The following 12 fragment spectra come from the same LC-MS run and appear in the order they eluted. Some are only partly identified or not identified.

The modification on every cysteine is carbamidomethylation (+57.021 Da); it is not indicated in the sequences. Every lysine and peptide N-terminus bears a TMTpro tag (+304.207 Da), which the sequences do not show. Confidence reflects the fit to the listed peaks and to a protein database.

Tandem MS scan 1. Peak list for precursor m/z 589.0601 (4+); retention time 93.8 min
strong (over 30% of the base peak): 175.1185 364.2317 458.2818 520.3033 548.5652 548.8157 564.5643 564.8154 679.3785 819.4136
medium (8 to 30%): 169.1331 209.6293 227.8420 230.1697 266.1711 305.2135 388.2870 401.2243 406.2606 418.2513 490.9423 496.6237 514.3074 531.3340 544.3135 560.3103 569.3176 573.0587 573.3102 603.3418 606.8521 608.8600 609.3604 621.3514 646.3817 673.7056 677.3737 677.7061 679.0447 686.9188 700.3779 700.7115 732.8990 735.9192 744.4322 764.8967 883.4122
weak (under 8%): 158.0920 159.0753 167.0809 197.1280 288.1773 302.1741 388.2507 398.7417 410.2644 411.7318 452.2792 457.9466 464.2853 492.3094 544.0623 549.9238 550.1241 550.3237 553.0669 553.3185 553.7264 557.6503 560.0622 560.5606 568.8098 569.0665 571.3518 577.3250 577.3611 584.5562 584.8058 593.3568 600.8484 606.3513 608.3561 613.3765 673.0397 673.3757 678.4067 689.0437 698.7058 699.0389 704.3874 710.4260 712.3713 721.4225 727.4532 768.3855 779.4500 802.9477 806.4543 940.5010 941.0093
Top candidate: TNTM(ox)N(deam)GS(ph)KSPVISRR (75%); alternatively another sequence or form (25%)
Assignments: 158.09 = y1-NH3 | 175.12 = y1 | 209.63 = y3++ | 266.17 = y4++ | 305.21 = intact tag | 364.23 = y6++ | 398.74 = y7-H2O++ | 401.22 = y3-NH3 | 406.26 = b1 | 418.25 = y3 | 490.94 = y10+++ | 492.31 = a2 | 514.31 = y4-NH3 | 520.30 = b2 | 531.33 = y4 | 564.56 = precursor-H3PO4++++ | 564.82 = precursor-H3PO4++++ isotope | 573.06 = precursor-CH4SO++++ | 573.31 = precursor-CH4SO++++ isotope | 584.56 = precursor-H2O++++ | 584.81 = precursor-NH3++++ | 593.36 = a3 | 603.34 = b3-H2O | 613.38 = y5-NH3 | 621.35 = b3 | 686.92 = y10-H3PO4++ | 704.39 = b4-CH4SO | 710.43 = y6-NH3 | 727.45 = y6 | 744.43 = y11-H3PO4++ | 764.90 = b9-H3PO4++ | 768.39 = b4 | 819.41 = b5-CH4SO | 883.41 = b5

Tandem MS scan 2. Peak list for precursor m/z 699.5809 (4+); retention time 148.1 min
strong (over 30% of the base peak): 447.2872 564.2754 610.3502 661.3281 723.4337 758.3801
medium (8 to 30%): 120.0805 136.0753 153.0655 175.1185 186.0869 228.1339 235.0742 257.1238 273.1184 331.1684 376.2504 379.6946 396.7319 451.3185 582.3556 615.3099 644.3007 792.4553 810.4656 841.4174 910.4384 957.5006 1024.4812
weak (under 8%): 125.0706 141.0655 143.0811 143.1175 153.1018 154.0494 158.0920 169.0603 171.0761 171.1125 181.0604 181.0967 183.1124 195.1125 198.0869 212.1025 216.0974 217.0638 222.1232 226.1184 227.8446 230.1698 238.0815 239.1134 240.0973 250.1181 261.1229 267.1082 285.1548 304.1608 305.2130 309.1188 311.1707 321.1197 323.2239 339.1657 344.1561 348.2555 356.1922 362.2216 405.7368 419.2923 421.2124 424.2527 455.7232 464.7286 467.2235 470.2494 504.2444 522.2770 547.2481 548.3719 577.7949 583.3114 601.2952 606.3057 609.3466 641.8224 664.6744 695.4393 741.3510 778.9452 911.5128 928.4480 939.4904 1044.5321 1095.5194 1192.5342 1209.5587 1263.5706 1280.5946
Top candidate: AAYLSM(ox)SQGAVANANST(ph)PPPYER (98%)
Source protein: RNA-binding protein 14 (RBM14, Q96PK6)
Residues: 556-578
Protein's organism: Homo sapiens
Assignments: 136.08 = immonium Y | 143.12 = internal AV-CO | 158.09 = y1-NH3 | 171.11 = internal AV | 175.12 = y1 | 186.09 = internal QG | 195.11 = internal PP | 198.09 = internal SQ-H2O | 216.10 = internal SQ | 217.06 = internal SM(ox)-H2O | 228.13 = internal GAV | 235.07 = internal SM(ox) | 257.12 = internal QGA | 261.12 = internal PY | 273.12 = internal SQG | 285.15 = internal VAN | 304.16 = y2 | 305.21 = intact tag | 331.17 = y5++ | 344.16 = internal SQGA | 348.26 = a1 | 356.19 = internal QGAV | 376.25 = b1 | 379.69 = y6++ | 419.29 = a2 | 421.21 = y7-H3PO4++ | 447.29 = b2 | 464.73 = y8-H3PO4++ | 467.22 = y3 | 547.25 = y4-NH3 | 564.28 = y4 | 582.36 = a3 | 610.35 = b3 | 644.30 = y5-NH3 | 661.33 = y5 | 695.44 = a4 | 723.43 = b4 | 741.35 = y6-NH3 | 758.38 = y6 | 792.46 = b5-H2O | 810.47 = b5 | 841.42 = y7-H3PO4 | 928.45 = y8-H3PO4 | 939.49 = b6-H2O | 957.50 = b6 | 1044.53 = b7

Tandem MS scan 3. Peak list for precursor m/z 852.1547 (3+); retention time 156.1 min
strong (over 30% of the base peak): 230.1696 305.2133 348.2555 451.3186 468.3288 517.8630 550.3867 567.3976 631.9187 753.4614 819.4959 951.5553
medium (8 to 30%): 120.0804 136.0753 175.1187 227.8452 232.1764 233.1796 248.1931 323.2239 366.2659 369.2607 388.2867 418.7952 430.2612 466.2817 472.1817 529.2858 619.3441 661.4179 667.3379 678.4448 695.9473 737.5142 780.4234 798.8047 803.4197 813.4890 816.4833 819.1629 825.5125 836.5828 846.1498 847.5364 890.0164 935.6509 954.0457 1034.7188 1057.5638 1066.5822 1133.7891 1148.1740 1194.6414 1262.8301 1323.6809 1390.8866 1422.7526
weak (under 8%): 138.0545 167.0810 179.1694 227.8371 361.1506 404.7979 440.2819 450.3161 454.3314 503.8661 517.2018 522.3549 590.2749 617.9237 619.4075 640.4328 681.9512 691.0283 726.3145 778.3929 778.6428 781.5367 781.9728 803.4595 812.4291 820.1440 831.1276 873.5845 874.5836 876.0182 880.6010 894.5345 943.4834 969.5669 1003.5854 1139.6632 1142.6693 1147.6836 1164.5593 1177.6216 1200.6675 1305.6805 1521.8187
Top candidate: KVVVVEQN(deam)GS(ph)FQVK (90%)
Source protein: Zinc finger protein 740 (ZNF740, Q8NDX6)
Residues: 83-96
Protein's organism: Homo sapiens
Assignments: 120.08 = immonium F | 305.21 = intact tag | 369.26 = b1++ | 418.80 = b2++ | 451.32 = y1 | 468.33 = b3++ | 517.86 = b4++ | 550.39 = y2 | 567.40 = b5++ | 631.92 = b6++ | 661.42 = y3-NH3 | 678.44 = y3 | 695.95 = b7++ | 737.51 = b1 | 753.46 = b8++ | 781.97 = b9++ | 816.48 = b10-H3PO4++ | 819.50 = precursor-H3PO4+++ | 825.51 = y4 | 836.58 = b2 | 846.15 = precursor-H2O+++ | 890.02 = b11-H3PO4++ | 894.53 = y5-H3PO4 | 935.65 = b3 | 951.56 = y6-H3PO4 | 954.05 = b12-H3PO4++ | 1003.59 = b13-H3PO4++ | 1034.72 = b4 | 1066.58 = y7-H3PO4 | 1133.79 = b5 | 1164.56 = y7 | 1194.64 = y8-H3PO4 | 1262.83 = b6 | 1323.68 = y9-H3PO4 | 1390.89 = b7 | 1422.75 = y10-H3PO4 | 1521.82 = y11-H3PO4

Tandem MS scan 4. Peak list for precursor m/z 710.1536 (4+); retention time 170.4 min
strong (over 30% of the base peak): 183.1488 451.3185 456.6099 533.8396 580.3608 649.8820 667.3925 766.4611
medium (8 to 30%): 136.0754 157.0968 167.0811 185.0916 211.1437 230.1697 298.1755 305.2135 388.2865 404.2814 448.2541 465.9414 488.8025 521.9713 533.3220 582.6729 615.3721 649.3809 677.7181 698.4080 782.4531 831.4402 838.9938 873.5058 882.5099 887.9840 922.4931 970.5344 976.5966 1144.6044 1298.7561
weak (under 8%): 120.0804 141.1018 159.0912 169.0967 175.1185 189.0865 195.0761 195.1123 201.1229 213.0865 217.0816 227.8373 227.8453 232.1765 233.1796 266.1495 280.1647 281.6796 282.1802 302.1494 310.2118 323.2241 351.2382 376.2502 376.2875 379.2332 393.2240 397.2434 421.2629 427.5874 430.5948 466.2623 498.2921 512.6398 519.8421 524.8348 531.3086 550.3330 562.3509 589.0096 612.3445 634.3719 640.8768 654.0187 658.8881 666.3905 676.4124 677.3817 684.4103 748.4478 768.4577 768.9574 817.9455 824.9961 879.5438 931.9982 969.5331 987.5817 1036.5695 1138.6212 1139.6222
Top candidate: VETKYS(ph)PPAISPLVSEK (99%)
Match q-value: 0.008
Source protein: Ubiquitin carboxyl-terminal hydrolase 10 (USP10, Q14694)
Residues: 360-376
Protein's organism: Homo sapiens
Assignments: 136.08 = immonium Y | 141.10 = internal PA-CO | 157.10 = internal SP-CO | 167.08 = internal SP-H2O | 169.10 = internal PA | 183.15 = internal PL-CO | 185.09 = internal SP | 189.09 = internal SE-CO | 195.11 = internal PP | 201.12 = internal IS | 211.14 = internal PL | 217.08 = internal SE | 266.15 = internal PPA | 280.16 = internal ISP-H2O | 281.68 = y2-H2O++ | 282.18 = internal PAI | 298.18 = internal ISP | 305.21 = intact tag | 310.21 = internal PLV | 376.29 = a1 | 379.23 = internal PPAI | 397.24 = internal SPLV | 404.28 = b1 | 451.32 = y1 | 466.26 = internal PPAIS | 488.80 = y6++ | 524.83 = b4-H2O++ | 533.32 = b2 | 533.84 = b4++ | 562.35 = y2-H2O | 580.36 = y2 | 615.37 = b5++ | 634.37 = b3 | 649.38 = y3-H2O | 649.88 = b6-H3PO4++ | 667.39 = y3 | 698.41 = b7-H3PO4++ | 748.45 = y4-H2O | 766.46 = y4 | 782.45 = b9-H3PO4++ | 831.44 = b9++ | 838.99 = b10-H3PO4++ | 879.54 = y5 | 882.51 = b11-H3PO4++ | 887.98 = b10++ | 922.49 = b11-H2O++ | 976.60 = y6 | 987.58 = b13-H3PO4++ | 1036.57 = b13++ | 1298.76 = b6-H3PO4

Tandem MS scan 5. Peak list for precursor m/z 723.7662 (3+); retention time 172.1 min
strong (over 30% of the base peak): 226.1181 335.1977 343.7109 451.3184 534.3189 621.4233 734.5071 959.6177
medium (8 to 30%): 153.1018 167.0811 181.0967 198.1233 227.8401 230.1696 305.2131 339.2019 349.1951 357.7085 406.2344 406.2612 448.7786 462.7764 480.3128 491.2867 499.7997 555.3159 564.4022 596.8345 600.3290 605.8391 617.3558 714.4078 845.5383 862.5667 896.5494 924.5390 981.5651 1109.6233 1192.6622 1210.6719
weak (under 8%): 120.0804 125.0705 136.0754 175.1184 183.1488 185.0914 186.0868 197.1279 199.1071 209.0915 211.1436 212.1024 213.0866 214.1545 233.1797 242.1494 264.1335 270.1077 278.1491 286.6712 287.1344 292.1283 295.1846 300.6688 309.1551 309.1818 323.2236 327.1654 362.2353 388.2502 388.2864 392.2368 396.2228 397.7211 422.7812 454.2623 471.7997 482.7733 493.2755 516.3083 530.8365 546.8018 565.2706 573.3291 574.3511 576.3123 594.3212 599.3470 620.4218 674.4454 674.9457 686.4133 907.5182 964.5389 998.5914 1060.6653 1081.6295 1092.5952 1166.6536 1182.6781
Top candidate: TQT(-h2o)PPLGQTPQLGLK (90%)
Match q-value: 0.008
Source protein: Eukaryotic translation initiation factor 4 gamma 2 (EIF4G2, P78344)
Residues: 506-520
Protein's organism: Homo sapiens
Assignments: 153.10 = internal T(-h2o)P-CO | 181.10 = internal T(-h2o)P | 183.15 = internal PL-CO | 186.09 = internal GQ | 198.12 = internal PQ-CO | 199.11 = internal TP | 211.14 = internal PL | 212.10 = internal QT(-h2o) | 214.15 = internal QL-CO | 226.12 = internal PQ | 242.15 = internal QL | 278.15 = internal T(-h2o)PP | 287.13 = internal GQT | 305.21 = intact tag | 309.16 = internal QT(-h2o)P | 327.17 = internal QTP | 339.20 = internal PQL | 396.22 = internal PLGQ | 406.26 = b1 | 451.32 = y1 | 471.80 = y6-NH3++ | 480.31 = y6++ | 493.28 = internal PPLGQ | 516.31 = b2-H2O | 530.84 = y7++ | 534.32 = b2 | 564.40 = y2 | 594.32 = internal PPLGQT | 599.35 = b3-H2O | 600.33 = b3-NH3 | 617.36 = b3 | 621.42 = y3 | 686.41 = a4 | 714.41 = b4 | 734.51 = y4 | 845.54 = y5-NH3 | 862.57 = y5 | 896.55 = a6 | 907.52 = b6-NH3 | 924.54 = b6 | 959.62 = y6 | 964.54 = b7-NH3 | 981.57 = b7 | 1060.67 = y7 | 1081.63 = a8 | 1092.60 = b8-NH3 | 1109.62 = b8 | 1182.68 = a9 | 1192.66 = b9-H2O | 1210.67 = b9

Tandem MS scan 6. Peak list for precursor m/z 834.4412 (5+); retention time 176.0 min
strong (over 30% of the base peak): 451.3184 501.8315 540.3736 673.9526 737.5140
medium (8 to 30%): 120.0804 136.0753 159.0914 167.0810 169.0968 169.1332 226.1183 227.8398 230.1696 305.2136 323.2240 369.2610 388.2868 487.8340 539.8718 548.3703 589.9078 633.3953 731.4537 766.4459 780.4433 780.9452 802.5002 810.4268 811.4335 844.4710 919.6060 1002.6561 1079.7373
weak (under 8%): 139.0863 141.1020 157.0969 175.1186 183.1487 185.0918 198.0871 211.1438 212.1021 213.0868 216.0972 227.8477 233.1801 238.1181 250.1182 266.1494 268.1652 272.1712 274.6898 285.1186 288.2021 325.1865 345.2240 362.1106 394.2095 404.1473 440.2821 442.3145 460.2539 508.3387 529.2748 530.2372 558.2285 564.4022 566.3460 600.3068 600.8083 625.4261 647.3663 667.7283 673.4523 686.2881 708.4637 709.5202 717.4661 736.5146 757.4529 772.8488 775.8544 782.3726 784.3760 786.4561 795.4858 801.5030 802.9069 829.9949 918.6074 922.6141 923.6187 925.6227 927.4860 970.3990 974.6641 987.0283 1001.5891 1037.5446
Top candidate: KPPAPPS(ph)PVQSQS(ph)PSTNWS(ph)PAVPVKK (60%); alternatively KPPAPPS(ph)PVQSQSPS(ph)TNWS(ph)PAVPVKK (20%); alternatively KPPAPPS(ph)PVQS(ph)QSPSTNWS(ph)PAVPVKK (10%); alternatively KPPAPPS(ph)PVQSQSPST(ph)NWS(ph)PAVPVKK (10%)
The doubt is over which residue is modified.
Source protein: Serine/arginine repetitive matrix protein 1 (SRRM1, Q8IYB3)
Residues: 763-788
Protein's organism: Homo sapiens
Assignments (best match): 141.10 = internal PA-CO | 157.10 = internal PS-CO | 159.09 = immonium W | 167.08 = internal PS-H2O | 169.10 = internal PA | 185.09 = internal PS | 198.09 = internal QS-H2O | 216.10 = internal QS | 266.15 = internal PPA | 268.17 = internal PAV | 305.21 = intact tag | 325.19 = internal PVQ | 362.11 = internal PPS(ph) | 369.26 = b1++ | 442.31 = y2++ | 451.32 = y1 | 460.25 = internal PPAPP | 501.83 = b4++ | 540.37 = y4++ | 558.23 = internal PPS(ph)PV | 589.91 = y5++ | 625.43 = y6++ | 633.40 = b7-H3PO4++ | 667.73 = y24^5 | 673.95 = y7++ | 686.29 = internal PPS(ph)PVQ | 708.46 = y8-H3PO4++ | 709.52 = a1 | 731.45 = b9-H3PO4++ | 737.51 = b1 | 757.45 = y8++ | 780.44 = b9++ | 780.95 = b9++ isotope | 795.49 = b10-H3PO4++ | 801.50 = y9-H3PO4++ | 844.47 = b10++ | 974.66 = a4 | 1002.66 = b4 | 1079.74 = y4

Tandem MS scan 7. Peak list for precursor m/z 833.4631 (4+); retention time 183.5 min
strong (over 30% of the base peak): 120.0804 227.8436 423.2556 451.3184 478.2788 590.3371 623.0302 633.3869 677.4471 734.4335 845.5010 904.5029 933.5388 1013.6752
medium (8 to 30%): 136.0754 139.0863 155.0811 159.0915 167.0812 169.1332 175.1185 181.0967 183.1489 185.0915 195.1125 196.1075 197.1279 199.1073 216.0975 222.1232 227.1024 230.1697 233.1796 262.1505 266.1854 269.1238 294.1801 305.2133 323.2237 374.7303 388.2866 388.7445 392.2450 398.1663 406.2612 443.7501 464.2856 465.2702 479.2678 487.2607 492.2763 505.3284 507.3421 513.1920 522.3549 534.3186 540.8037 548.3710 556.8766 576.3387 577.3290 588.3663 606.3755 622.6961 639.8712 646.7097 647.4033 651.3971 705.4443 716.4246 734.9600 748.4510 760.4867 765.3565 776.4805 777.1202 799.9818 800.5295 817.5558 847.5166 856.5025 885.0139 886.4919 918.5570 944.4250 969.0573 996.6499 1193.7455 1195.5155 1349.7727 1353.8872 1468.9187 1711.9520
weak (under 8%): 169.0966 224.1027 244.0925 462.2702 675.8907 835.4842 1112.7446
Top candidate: SLQTTS(ph)PPVVAPGNEN(deam)GLAVPVPLRK (90%)
Source protein: Serine/threonine-protein kinase 10 (STK10, O94804)
Residues: 387-412
Protein's organism: Homo sapiens
Assignments: 269.12 = internal PGN | 294.18 = internal PPV | 305.21 = intact tag | 392.25 = b1 | 398.17 = internal PGNE | 451.32 = y1 | 464.29 = internal PPVVA | 505.33 = b2 | 507.34 = y6++ | 513.19 = internal PGNEN(deam) | 556.88 = y7++ | 622.70 = y15+++ | 623.03 = y15+++ isotope | 633.39 = b3 | 677.45 = y10++ | 716.42 = b4-H2O | 734.43 = b4 | 734.96 = y11++ | 777.12 = y20+++ | 800.53 = y4-NH3 | 817.56 = y4 | 835.48 = b5 | 856.50 = y13++ | 885.01 = y14++ | 904.50 = b6-H3PO4 | 933.54 = y15++ | 969.06 = y16++ | 996.65 = y6-NH3 | 1013.68 = y6 | 1112.74 = y7 | 1353.89 = y10 | 1468.92 = y11

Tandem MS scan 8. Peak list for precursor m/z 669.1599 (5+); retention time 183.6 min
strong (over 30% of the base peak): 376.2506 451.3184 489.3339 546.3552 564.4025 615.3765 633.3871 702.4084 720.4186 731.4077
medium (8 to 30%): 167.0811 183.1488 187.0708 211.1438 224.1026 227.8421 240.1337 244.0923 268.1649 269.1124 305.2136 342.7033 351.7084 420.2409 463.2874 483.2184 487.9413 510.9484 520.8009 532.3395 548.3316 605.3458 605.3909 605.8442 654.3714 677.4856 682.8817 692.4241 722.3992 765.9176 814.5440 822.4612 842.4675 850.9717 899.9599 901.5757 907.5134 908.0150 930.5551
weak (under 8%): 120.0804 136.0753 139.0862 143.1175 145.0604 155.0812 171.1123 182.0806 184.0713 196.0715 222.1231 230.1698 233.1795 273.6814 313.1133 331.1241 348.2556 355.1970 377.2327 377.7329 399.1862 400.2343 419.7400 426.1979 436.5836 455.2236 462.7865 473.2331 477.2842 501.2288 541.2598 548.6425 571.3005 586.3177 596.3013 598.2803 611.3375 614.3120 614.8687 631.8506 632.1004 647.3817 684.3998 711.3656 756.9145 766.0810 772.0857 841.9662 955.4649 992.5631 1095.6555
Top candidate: AIGSSPLGS(ph)GEGLLGLSPGPN(deam)GHSHLLK (90%)
Source protein: Ribonucleoprotein PTB-binding 1 (RAVER1, Q8IY67)
Residues: 508-535
Protein's organism: Homo sapiens
Assignments: 143.12 = internal IG-CO | 145.06 = internal GS | 155.08 = internal PG | 171.11 = internal IG | 183.15 = internal PL-CO | 187.07 = internal GE | 211.14 = internal PL | 244.09 = internal GEG | 268.16 = internal PLG | 305.21 = intact tag | 348.26 = a1 | 355.20 = internal SPLG | 376.25 = b1 | 436.58 = y9+++ | 451.32 = y1 | 487.94 = y11+++ | 489.33 = b2 | 546.36 = b3 | 548.33 = y7++ | 564.40 = y2 | 605.39 = a4 | 605.84 = y8++ | 615.38 = b4-H2O | 633.39 = b4 | 654.37 = y9++ | 677.49 = y3 | 682.88 = y10++ | 692.42 = a5 | 702.41 = b5-H2O | 720.42 = b5 | 722.40 = y11-H2O++ | 731.41 = y11++ | 765.92 = y12-H2O++ | 814.54 = y4 | 822.46 = y13-H2O++ | 850.97 = y14-H2O++ | 901.58 = y5 | 907.51 = y15-H2O++ | 908.02 = y15-H2O++ isotope | 930.56 = b7 | 992.56 = y17-H2O++ | 1095.66 = y7

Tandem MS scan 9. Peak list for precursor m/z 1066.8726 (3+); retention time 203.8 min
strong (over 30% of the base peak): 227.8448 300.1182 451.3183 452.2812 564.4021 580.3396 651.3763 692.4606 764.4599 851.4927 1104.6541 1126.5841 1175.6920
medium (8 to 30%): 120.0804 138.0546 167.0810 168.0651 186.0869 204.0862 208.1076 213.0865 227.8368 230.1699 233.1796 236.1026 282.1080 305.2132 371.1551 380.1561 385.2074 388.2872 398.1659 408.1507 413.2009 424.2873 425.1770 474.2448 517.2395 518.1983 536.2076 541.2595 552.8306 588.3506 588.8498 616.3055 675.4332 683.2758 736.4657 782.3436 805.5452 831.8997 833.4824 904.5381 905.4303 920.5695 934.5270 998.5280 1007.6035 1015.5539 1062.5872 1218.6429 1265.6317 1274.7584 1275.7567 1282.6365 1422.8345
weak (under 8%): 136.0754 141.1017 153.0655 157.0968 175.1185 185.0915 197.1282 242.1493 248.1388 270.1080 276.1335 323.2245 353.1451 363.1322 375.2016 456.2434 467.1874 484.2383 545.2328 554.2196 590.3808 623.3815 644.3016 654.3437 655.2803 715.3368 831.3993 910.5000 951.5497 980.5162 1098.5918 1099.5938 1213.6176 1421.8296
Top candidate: FQALSM(ox)QSS(ph)PN(deam)GQFVAPSDIQLK (85%); alternatively another sequence or form (15%)
Source protein: Zinc finger MYM-type protein 2 (ZMYM2, Q9UBW7)
Residues: 616-638
Protein's organism: Homo sapiens
Assignments: 120.08 = immonium F | 157.10 = internal PS-CO | 167.08 = internal PS-H2O | 185.09 = internal PS | 186.09 = internal GQ | 213.09 = internal PN(deam) | 242.15 = internal IQ | 248.14 = internal QF-CO | 270.11 = internal PN(deam)G | 276.13 = internal QF | 282.11 = internal PSD-H2O | 300.12 = internal PSD | 305.21 = intact tag | 363.13 = internal SM(ox)Q | 371.16 = internal APSD | 375.20 = internal QFV | 398.17 = internal PN(deam)GQ | 413.20 = internal PSDI | 424.29 = a1 | 451.32 = y1 | 452.28 = b1 | 541.26 = internal PSDIQ | 545.23 = internal PN(deam)GQF | 552.83 = y7++ | 564.40 = y2 | 580.34 = b2 | 588.35 = y8++ | 588.85 = y8++ isotope | 623.38 = a3 | 644.30 = internal PN(deam)GQFV | 651.38 = b3 | 654.34 = internal PSDIQL | 675.43 = y3-NH3 | 692.46 = y3 | 736.47 = a4 | 764.46 = b4 | 805.55 = y4 | 833.48 = b5-H2O | 851.49 = b5 | 920.57 = y5 | 934.53 = b6-CH4SO | 980.52 = b6-H2O | 998.53 = b6 | 1007.60 = y6 | 1062.59 = b7-CH4SO | 1098.59 = a7 | 1099.59 = a7 isotope | 1104.65 = y7 | 1126.58 = b7 | 1175.69 = y8 | 1213.62 = b8 | 1274.76 = y9 | 1275.76 = y9 isotope | 1282.64 = b9-H3PO4 | 1421.83 = y10 | 1422.83 = y10 isotope

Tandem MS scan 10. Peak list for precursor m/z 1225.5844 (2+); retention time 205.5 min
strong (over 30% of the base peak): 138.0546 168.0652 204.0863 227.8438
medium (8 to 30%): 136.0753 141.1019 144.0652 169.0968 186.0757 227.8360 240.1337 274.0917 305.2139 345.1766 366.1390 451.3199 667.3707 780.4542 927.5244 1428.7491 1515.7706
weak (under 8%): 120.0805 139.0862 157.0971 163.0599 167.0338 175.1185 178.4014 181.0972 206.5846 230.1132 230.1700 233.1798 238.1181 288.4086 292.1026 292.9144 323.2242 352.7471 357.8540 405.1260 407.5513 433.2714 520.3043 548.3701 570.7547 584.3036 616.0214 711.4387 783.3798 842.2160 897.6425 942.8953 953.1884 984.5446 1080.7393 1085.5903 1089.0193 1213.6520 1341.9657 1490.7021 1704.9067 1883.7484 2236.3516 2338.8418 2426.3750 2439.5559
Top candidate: QSFLFGTQNTSPSS(ph)PAAPAAS (90%); alternatively QSFLFGTQNTSPS(ph)SPAAPAAS (10%)
The doubt is over which residue is modified.
Assignments (best match): 120.08 = immonium F | 230.11 = y3-H2O | 305.21 = intact tag | 345.18 = y4 | 433.27 = b1 | 520.30 = b2 | 584.30 = y7 | 667.37 = b3 | 780.45 = b4 | 927.52 = b5 | 984.54 = b6 | 1085.59 = b7 | 1213.65 = b8 | 1428.75 = b10 | 1515.77 = b11

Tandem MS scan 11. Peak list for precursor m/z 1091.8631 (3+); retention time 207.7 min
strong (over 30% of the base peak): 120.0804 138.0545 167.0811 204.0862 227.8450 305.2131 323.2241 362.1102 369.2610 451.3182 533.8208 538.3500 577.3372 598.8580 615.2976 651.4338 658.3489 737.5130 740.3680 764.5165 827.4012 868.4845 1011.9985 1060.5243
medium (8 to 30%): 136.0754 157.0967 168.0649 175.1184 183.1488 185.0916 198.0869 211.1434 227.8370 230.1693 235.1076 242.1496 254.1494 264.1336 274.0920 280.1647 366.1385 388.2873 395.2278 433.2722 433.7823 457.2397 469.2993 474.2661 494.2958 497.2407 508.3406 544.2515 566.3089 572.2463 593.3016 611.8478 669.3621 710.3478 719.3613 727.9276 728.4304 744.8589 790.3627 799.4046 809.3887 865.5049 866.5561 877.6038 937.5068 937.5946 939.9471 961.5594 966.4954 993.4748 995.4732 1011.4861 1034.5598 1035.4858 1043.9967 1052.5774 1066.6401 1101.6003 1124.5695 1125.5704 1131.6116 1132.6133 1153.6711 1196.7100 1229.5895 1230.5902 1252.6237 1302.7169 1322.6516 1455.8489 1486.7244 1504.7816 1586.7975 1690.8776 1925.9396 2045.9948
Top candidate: QCFSPSLQSFVSSN(deam)GLPPS(ph)PIPSPTTR (90%)
Source protein: PPP2R1A-PPP2R2A-interacting phosphatase regulator 1 (PABIR1, Q96E09)
Residues: 155-181
Protein's organism: Homo sapiens
Assignments: 120.08 = immonium F | 175.12 = y1 | 305.21 = intact tag | 362.11 = internal PPS(ph) | 395.23 = internal PIPS | 433.27 = b1 | 457.24 = y4-NH3 | 474.27 = y4 | 566.31 = y11-H3PO4++ | 572.25 = internal PPS(ph)PI | 593.30 = b2 | 615.30 = y11++ | 658.35 = y6 | 740.37 = b3 | 799.40 = a4 | 809.39 = b4-H2O | 827.40 = b4 | 868.48 = y8 | 937.51 = y9-H3PO4 | 993.47 = b6-H2O | 1011.49 = b6 | 1034.56 = y10-H3PO4 | 1035.49 = y9 | 1124.57 = b7 | 1125.57 = b7 isotope | 1131.61 = y11-H3PO4 | 1132.61 = y11-H3PO4 isotope | 1229.59 = y11 | 1230.59 = y11 isotope | 1252.62 = b8 | 1486.72 = b10

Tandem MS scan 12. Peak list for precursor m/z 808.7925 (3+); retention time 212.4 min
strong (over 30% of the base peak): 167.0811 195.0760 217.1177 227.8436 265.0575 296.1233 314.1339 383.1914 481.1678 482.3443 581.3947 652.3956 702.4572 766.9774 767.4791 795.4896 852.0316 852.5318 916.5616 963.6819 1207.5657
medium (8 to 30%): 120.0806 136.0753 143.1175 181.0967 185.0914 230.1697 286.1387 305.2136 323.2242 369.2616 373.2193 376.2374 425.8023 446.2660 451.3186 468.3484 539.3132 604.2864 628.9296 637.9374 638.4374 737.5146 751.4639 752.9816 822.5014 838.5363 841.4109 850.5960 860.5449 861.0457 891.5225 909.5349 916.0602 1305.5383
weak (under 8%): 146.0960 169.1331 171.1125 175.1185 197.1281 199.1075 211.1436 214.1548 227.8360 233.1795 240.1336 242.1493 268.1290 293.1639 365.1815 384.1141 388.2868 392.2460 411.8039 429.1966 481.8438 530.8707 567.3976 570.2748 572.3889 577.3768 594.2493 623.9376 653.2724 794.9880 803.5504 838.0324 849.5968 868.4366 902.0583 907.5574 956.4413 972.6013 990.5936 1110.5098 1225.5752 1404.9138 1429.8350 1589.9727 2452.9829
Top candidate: KIIPTLEEGLQLPS(ph)PT (99%)
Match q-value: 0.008
Source protein: Heterogeneous nuclear ribonucleoprotein K (HNRNPK, P61978)
Residues: 103-118
Protein's organism: Homo sapiens
Assignments: 199.11 = y2-H2O | 217.12 = y2 | 286.14 = y3-H3PO4 | 305.21 = intact tag | 369.26 = b1++ | 383.19 = y4-H3PO4 | 384.11 = y3 | 425.80 = b2++ | 429.20 = internal LEEG | 481.17 = y4 | 482.34 = b3++ | 530.87 = b4++ | 570.27 = internal PTLEE | 572.39 = b5-H2O++ | 581.39 = b5++ | 594.25 = y5 | 628.93 = b6-H2O++ | 637.94 = b6++ | 638.44 = b6++ isotope | 702.46 = b7++ | 737.51 = b1 | 766.98 = b8++ | 767.48 = b8++ isotope | 795.49 = b9++ | 850.60 = b2 | 852.03 = b10++ | 852.53 = b10++ isotope | 916.06 = b11++ | 963.68 = b3 | 972.60 = b12++ | 1589.97 = b9

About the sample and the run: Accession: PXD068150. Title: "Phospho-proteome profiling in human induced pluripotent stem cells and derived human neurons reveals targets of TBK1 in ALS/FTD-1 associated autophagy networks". The sample originates from Homo sapiens. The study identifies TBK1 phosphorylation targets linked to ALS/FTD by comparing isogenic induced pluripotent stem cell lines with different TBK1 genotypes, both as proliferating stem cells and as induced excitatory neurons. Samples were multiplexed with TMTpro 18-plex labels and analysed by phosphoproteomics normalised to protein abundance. Cell pellets lysed in guanidine HCl, reduced, alkylated, LysC/trypsin digested, TMTpro 18-plex labelled and pooled; TiO2 phosphopeptide enrichment with flow-through kept; high-pH reversed-phase fractionation; Orbitrap LC-MS/MS with HCD MS2. Recorded for this sample: method: TMTpro 18-plex, Orbitrap HCD MS2. The protein sample was treated with trypsin for digestion. Dissociation method: HCD.